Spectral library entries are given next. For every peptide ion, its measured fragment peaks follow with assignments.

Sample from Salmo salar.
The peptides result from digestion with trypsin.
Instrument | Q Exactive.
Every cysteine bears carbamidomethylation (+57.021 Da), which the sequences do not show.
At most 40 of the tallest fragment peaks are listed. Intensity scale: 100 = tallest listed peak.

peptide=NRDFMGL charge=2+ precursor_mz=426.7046
157.061	19	?
159.091	100	?
189.087	66	?
203.102	21	?
242.186	36	?
254.124	22	b2-NH3
274.118	18	?
275.207	36	?
302.113	9	?
314.193	8	?
357.154	7	?
369.151	21	b3-NH3
386.177	79	b3
401.130	6	?
422.750	5	?
482.283	18	?
487.358	13	?
505.251	47	a4
516.219	15	b4-NH3
533.246	91	b4
574.391	40	?
588.286	10	?
619.266	7	?
629.350	32	?
636.291	75	a5
664.285	34	b5
675.439	43	?
693.312	28	a6
721.307	43	b6
Assignment confidence: 95%

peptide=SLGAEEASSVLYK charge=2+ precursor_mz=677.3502
173.128	100	a2
201.123	38	b2
210.025	53	?
228.134	18	?
244.165	15	?
258.145	33	b3
299.171	15	?
310.177	22	y2
329.183	7	b4
332.096	16	?
370.209	10	?
409.219	3	?
423.260	15	y3
472.278	9	?
489.247	4	?
506.275	18	?
522.330	4	y4
526.300	6	?
559.279	7	?
609.363	10	y5
619.358	4	?
659.346	11	?
696.397	22	y6
714.377	3	?
766.409	15	?
767.426	24	y7
771.397	12	?
844.421	11	?
845.415	24	?
870.458	4	?
878.456	4	y8-H2O
879.438	46	y8-NH3
896.472	20	y8
978.562	7	?
996.513	11	?
1007.510	7	y9-H2O
1025.515	17	y9
1096.564	7	y10
1117.537	16	?
1153.575	27	y11
Assignment confidence: 99%